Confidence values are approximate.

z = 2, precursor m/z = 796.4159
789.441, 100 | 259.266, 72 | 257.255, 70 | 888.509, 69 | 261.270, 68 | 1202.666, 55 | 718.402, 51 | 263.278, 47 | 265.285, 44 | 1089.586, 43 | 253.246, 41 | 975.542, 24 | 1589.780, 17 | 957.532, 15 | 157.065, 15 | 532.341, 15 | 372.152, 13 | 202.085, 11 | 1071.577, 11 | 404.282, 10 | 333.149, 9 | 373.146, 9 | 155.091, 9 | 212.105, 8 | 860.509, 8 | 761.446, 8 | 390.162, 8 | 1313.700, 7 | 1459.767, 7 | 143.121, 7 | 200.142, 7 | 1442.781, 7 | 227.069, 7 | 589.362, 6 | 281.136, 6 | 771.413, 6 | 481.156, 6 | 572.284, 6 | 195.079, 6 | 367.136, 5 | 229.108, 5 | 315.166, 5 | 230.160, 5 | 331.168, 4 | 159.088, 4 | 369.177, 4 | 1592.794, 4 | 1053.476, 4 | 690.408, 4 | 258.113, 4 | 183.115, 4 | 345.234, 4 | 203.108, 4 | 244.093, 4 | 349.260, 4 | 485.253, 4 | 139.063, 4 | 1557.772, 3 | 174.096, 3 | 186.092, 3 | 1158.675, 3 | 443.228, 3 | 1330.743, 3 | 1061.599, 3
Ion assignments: 390.162 -> y3 | 404.282 -> b1 | 532.341 -> b2 | 589.362 -> b3 | 718.402 -> b4 | 789.441 -> b5 | 888.509 -> b6 | 975.542 -> b7 | 1089.586 -> b8 | 1202.666 -> b9 | 1459.767 -> b11 | 244.093 -> y2-H2O | 372.152 -> y3-H2O | 957.532 -> b7-H2O | 1071.577 -> b8-H2O | 1313.700 -> b10-NH3 | 690.408 -> a4 | 761.446 -> a5 | 860.509 -> a6 | 315.166 -> internal-SNI
Plausible peptides:
- [+304.2071]-VQGEAVSNIQEN (0.99)
Modified residues: a TMTpro tag on the N-terminus; Chemical formula: C60[13C]7H111N17[15N]2O25; Precursor error: -0.1 ppm; Share of listed intensity explained: 45%; Cleavages seen: 10 of 11; Observed mass: 1590.817 Da; Residues the ladder does not order: Q10-E11

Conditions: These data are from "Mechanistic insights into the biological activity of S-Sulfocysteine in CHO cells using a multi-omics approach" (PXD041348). The sample originates from Cricetulus griseus. Recorded for this sample: run type: fraction series; strain: CHO-K1 GS; material: cells; extract: tryptic peptides, high pH reversed-phase fraction; fraction: fraction 1. The proteins underwent trypsin digestion. The data come from timsTOF Pro.